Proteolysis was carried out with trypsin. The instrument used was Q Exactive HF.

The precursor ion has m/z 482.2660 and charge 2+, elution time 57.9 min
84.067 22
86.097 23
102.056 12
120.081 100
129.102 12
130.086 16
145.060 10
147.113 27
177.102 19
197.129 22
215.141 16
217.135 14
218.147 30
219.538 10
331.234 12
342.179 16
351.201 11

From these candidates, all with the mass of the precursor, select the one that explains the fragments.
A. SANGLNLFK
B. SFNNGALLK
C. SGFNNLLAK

Option: C; peptide: SGFNNLLAK. Count of matched b and y ions: 1 for A, 1 for B and 4 for C.

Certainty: 98%
Fragment ions: {"147.113": "y1", "218.147": "y2", "331.234": "y3", "145.060": "b2", "129.102": "y1-H2O", "130.086": "y1-NH3", "342.179": "int(NNL)", "86.097": "imm(L/I)", "120.081": "imm(F)"}